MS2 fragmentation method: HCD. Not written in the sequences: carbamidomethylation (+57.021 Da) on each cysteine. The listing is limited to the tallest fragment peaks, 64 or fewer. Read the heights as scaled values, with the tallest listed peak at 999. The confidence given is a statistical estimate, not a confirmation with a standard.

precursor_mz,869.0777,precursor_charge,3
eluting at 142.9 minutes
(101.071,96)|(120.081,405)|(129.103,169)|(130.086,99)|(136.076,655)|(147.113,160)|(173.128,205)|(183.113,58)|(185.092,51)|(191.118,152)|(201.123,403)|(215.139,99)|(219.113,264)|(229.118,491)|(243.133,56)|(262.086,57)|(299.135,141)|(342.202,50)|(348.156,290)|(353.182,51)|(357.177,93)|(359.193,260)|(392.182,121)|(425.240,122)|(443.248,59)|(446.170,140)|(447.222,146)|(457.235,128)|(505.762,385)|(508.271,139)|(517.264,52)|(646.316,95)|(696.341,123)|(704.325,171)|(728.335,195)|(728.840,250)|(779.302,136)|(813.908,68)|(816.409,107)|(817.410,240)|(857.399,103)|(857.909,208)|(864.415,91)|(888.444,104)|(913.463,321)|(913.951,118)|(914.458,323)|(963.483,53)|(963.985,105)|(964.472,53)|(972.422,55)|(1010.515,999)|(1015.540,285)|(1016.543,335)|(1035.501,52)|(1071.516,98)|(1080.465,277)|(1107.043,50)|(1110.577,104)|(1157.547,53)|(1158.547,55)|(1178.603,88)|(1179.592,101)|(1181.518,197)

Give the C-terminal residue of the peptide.
Lysine (K).

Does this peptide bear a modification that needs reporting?
Yes. To report: oxidation on M14.

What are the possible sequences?
FAEVEQIAFDPSNM[Oxidation]PPGIEASPDK
Probability: 0.99

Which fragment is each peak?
[(101.071, "immonium Q"), (120.081, "immonium F"), (129.103, "y1-18"), (130.086, "y1-17"), (147.113, "y1"), (185.092, "int(PS)"), (191.118, "a2"), (201.123, "int(EV-28)"), (215.139, "int(IE-28)"), (219.113, "b2"), (229.118, "int(EV)"), (243.133, "int(IE)"), (262.086, "int(NM[Oxidation])"), (299.135, "int(PSN)"), (348.156, "b3"), (357.177, "int(VEQ)"), (359.193, "y3"), (446.170, "int(PSNM[Oxidation])"), (447.222, "b4"), (457.235, "y9^2"), (505.762, "y10^2"), (517.264, "y5"), (704.325, "b6"), (816.409, "y8"), (817.410, "b7"), (888.444, "b8"), (913.463, "y9"), (914.458, "y9 M+1"), (1010.515, "y10"), (1157.547, "y11"), (1158.547, "y11 M+1")]

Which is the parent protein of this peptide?
Catalase (CAT, P04040), residues 326 to 349.

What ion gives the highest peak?
The ion y10 gives the peak at m/z 1010.515; it corresponds to the last 10 residues (PPGIEASPDK), charge 1+.

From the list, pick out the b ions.
b2, b3, b4, b6, b7 and b8.